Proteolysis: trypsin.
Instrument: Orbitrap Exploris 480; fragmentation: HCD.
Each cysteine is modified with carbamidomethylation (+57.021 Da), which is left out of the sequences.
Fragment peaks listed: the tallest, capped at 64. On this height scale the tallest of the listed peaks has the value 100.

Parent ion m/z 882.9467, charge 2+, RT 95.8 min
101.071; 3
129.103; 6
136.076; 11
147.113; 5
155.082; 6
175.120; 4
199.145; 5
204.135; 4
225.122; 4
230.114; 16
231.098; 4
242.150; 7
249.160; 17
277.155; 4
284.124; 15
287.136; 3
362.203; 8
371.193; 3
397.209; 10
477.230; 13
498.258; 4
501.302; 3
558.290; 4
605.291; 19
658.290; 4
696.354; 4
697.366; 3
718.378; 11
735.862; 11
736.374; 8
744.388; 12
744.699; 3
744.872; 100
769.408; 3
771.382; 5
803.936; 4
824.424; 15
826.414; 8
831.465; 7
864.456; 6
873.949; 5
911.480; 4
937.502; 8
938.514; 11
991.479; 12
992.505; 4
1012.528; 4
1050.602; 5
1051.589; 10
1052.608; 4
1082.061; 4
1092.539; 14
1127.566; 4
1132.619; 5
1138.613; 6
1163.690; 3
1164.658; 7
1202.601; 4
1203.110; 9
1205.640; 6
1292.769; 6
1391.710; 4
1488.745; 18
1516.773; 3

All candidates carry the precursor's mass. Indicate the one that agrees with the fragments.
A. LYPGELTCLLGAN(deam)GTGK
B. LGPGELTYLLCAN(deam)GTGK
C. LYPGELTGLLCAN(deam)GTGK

A, which is LYPGELTCLLGAN(deam)GTGK.

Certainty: high
Annotated peaks:
ion	m/z
y1	147.113
y2	204.135
y4	362.203
y5	477.230
y7	605.291
y8	718.378
y9	831.465
y10	991.479
y11	1092.539
y12	1205.640
y14	1391.710
y14++	696.354
y15	1488.745
y15++	744.872
y16++	826.414
b2	277.155
y1-H2O	129.103
y15-H2O++	735.862
a2	249.160
parent-H2O++	873.949
int PG	155.082
int LGA	242.150
int PGE	284.124
int PGEL	397.209
int PGELT	498.258
int PGELTC	658.290
Imm-Y	136.076